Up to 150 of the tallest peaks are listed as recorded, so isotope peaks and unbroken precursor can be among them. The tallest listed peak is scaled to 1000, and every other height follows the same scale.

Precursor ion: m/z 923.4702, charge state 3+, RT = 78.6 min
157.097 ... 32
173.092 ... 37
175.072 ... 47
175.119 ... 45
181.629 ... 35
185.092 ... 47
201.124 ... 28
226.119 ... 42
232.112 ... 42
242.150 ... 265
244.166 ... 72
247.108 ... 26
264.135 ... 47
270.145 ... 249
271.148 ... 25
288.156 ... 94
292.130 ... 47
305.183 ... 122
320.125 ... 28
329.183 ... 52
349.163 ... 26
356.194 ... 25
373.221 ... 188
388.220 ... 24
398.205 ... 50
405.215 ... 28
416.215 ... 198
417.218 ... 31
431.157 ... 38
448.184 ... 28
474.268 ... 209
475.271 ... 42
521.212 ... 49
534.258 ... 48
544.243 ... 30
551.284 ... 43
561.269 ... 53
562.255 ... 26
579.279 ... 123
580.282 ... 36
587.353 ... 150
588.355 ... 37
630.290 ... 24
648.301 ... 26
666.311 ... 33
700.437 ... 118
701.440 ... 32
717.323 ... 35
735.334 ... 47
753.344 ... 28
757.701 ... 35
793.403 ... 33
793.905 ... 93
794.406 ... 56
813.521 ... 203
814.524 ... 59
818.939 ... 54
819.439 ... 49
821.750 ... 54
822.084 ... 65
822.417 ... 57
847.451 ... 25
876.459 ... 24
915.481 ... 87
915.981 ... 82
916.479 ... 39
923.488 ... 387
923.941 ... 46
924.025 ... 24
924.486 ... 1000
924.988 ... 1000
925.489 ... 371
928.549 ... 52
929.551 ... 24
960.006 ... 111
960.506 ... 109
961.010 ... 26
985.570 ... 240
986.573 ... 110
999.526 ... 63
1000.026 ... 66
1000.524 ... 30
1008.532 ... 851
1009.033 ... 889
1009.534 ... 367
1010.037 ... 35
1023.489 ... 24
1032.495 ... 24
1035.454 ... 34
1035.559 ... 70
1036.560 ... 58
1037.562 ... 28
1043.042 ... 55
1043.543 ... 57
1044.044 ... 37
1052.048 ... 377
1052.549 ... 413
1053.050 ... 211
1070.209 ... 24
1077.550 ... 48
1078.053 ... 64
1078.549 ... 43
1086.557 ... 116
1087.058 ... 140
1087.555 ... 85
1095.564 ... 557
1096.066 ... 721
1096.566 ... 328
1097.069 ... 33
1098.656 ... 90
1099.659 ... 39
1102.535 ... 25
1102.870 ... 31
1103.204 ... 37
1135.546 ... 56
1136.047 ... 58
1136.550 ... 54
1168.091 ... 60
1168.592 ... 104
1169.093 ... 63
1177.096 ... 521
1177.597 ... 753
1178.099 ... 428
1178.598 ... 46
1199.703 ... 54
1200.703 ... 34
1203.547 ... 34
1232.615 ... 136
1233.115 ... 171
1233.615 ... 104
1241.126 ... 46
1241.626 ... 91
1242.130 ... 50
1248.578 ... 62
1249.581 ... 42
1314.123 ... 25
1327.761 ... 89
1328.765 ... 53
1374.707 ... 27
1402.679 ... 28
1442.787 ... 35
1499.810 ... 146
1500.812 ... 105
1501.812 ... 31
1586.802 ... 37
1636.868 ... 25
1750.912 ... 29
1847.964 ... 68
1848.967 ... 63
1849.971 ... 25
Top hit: SSLQYSSPAPGGHGDQTLGDLLLTPTR (0.99)
Chemical formula: C119H190N34O42; Cleavages seen: 24 of 26; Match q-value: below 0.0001; Measured neutral mass: 2767.389 Da; Stretches of unproven order: P25-T26
Interpreted peaks: 157.10: internal SP-28, 175.07: b2, 175.12: y1, 185.09: internal SP, 201.12: internal SL, 226.12: internal APG, 242.15: internal LQ, 264.14: internal QY-28, 270.15: b3-18, 271.15: b3-18 M+1, 288.16: b3, 292.13: internal QY, 329.18: internal SLQ, 349.16: internal PGGH, 356.19: y3-17, 373.22: y3, 388.22: a4, 398.21: b4-18, 405.22: internal LQY, 416.22: b4, 417.22: b4 M+1, 474.27: y4, 475.27: y4 M+1, 521.21: internal PGGHGD, 551.28: a5, 561.27: b5-18, 562.26: b5-17, 579.28: b5, 580.28: b5 M+1, 587.35: y5, 588.36: y5 M+1, 648.30: b6-18, 666.31: b6, 700.44: y6, 701.44: y6 M+1, 735.33: b7-18, 753.34: b7, 813.52: y7, 814.52: y7 M+1, 818.94: y15^2, 819.44: y15^2 M+1, 847.45: y16^2, 915.48: y18-18^2, 915.98: y18-18^2 M+1, 916.48: y18-18^2 M+2, 928.55: y8, 929.55: y8 M+1, 960.01: y19^2, 960.51: y19^2 M+1, 961.01: y19^2 M+2, 985.57: y9, 986.57: y9 M+1, 999.53: y20-18^2, 1000.03: y20-18^2 M+1, 1000.52: y20-18^2 M+2, 1008.53: y20^2, 1009.03: y20^2 M+1, 1009.53: y20^2 M+2, 1010.04: y20^2 M+3, 1043.04: y21-18^2, 1043.54: y21-18^2 M+1, 1044.04: y21-18^2 M+2, 1052.05: y21^2, 1052.55: y21^2 M+1, 1053.05: y21^2 M+2, 1086.56: y22-18^2, 1087.06: y22-18^2 M+1, 1087.56: y22-18^2 M+2, 1095.56: y22^2, 1096.07: y22^2 M+1, 1096.57: y22^2 M+2, 1097.07: y22^2 M+3, 1098.66: y10, 1099.66: y10 M+1, 1168.09: y23-18^2, 1168.59: y23-17^2, 1169.09: y23-17^2 M+1, 1177.10: y23^2, 1177.60: y23^2 M+1, 1178.10: y23^2 M+2, 1178.60: y23^2 M+3, 1199.70: y11, 1200.70: y11 M+1, 1232.62: y24-17^2, 1233.12: y24-17^2 M+1, 1233.62: y24-17^2 M+2, 1241.13: y24^2, 1241.63: y24^2 M+1, 1242.13: y24^2 M+2, 1327.76: y12, 1328.77: y12 M+1, 1442.79: y13, 1499.81: y14, 1500.81: y14 M+1, 1501.81: y14 M+2, 1636.87: y15, 1750.91: y17, 1847.96: y18, 1848.97: y18 M+1, 1849.97: y18 M+2

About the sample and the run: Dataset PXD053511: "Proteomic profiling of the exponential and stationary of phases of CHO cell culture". Sample organism: Cricetulus griseus. Sample conditions: strain: CHO-K1GS (non-antibody producing); material: cell pellet; medium: CD FortiCHO with 4 mM L-glutamine; treatment: cycloheximide before harvest; dose: 100 µg/ml for 5 min; time: 96 h (exponential phase). The peptides come from proteins digested with trypsin. The peptide ions were fragmented by HCD; the mass spectrometer was Orbitrap Eclipse.